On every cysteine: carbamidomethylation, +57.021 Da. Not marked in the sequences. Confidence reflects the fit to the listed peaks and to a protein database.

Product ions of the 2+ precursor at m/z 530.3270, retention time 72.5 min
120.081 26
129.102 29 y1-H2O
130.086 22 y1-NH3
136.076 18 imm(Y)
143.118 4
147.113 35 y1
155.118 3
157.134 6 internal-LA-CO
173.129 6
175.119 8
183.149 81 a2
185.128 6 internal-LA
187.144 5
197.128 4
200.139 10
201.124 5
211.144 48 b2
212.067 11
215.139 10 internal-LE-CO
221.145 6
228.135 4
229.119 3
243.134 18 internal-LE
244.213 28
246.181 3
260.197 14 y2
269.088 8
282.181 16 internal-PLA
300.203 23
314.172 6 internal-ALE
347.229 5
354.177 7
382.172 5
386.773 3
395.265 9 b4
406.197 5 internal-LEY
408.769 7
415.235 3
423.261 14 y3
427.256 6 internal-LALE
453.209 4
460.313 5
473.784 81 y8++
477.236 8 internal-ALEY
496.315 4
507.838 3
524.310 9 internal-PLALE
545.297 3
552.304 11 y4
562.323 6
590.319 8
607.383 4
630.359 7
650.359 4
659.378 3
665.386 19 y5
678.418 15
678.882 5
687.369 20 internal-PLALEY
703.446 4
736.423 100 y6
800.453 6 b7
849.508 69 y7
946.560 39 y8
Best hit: IPLALEYLK [very strong]
Modifications: none
Formula: C52H86N10O13
Calculated mass: 1058.6376 Da
Mass error: +1.8 ppm
Bonds covered: 8 of 8
Species: Entamoeba histolytica
Stretches of unproven order: none

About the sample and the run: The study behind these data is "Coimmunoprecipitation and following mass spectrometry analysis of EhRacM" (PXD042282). The biological material was derived from Entamoeba histolytica HM-1:IMSS. Experimental condition: strain: HM-1:IMSS; material: trophozoites; genotype: HA-EhRacM overexpression; treatment: DSP crosslinking; medium: BIS medium; extract: anti-HA co-immunoprecipitation eluate. Digestion of the proteins employed trypsin. Instrument = Orbitrap Fusion Lumos.